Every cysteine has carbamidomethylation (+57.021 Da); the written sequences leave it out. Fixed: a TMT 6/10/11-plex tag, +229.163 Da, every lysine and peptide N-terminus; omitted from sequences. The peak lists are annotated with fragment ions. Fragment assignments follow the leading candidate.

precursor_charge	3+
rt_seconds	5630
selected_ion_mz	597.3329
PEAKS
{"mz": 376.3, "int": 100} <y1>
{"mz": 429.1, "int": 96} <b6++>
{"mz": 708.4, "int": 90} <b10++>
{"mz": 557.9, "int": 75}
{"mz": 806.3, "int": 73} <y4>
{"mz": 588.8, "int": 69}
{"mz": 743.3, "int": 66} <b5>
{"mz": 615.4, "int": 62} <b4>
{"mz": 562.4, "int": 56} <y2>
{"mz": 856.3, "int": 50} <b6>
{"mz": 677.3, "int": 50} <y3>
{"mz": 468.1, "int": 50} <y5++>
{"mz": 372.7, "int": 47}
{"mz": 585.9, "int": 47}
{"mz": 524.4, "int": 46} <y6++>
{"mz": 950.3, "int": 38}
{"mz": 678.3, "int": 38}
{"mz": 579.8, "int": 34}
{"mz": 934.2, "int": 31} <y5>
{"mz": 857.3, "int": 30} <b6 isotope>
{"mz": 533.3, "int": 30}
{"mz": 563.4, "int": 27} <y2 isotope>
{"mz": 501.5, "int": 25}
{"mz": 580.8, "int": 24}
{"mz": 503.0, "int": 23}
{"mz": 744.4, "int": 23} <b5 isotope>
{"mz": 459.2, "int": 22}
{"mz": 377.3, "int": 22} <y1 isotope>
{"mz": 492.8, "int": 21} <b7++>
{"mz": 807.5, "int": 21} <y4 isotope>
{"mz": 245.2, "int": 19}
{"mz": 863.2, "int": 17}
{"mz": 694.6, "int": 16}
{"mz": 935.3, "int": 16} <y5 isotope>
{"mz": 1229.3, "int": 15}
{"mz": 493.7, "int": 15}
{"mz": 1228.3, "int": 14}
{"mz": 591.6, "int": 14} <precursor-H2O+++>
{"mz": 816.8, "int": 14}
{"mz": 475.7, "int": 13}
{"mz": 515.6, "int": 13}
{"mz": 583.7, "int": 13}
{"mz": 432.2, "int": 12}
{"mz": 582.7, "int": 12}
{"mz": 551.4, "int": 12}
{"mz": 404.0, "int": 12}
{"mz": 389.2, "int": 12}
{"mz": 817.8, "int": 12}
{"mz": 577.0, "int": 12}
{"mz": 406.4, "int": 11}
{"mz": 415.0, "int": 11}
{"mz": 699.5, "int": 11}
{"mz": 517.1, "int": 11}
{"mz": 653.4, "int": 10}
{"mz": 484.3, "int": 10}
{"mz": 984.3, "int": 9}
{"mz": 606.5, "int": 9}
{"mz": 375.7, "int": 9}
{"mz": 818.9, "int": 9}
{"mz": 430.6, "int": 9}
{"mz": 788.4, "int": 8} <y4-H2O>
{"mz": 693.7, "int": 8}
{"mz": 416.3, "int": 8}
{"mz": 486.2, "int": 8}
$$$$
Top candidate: SIANQIQEDWK (0.99)
Chemical formula: C74[13C]8H130N18[15N]2O24
Calculated mass: 1788.9776 Da
Error: -0.4 ppm
Bond coverage: 7 of 10
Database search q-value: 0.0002
Protein: Serine-protein kinase ATM (ATM, Q13315)
Location: 1270-1280
Protein's organism: Homo sapiens

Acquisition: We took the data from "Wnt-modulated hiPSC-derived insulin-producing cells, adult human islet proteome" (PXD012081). The analysed material came from Homo sapiens. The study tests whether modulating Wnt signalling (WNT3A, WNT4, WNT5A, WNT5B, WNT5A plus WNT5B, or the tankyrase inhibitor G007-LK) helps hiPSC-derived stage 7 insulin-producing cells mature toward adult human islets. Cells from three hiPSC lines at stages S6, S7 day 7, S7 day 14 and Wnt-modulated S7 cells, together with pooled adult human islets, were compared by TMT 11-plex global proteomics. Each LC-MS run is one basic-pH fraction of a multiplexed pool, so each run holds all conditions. The sample: run type: fraction series; material: hiPSC-derived pancreatic endocrine cells and adult pancreatic islets (mixed in TMT pool); extract: basic pH reversed-phase peptide fraction. The peptides come from proteins digested with trypsin. Instrument and fragmentation method: Orbitrap Fusion, CID. Fragment m/z values are accurate only to about 0.5.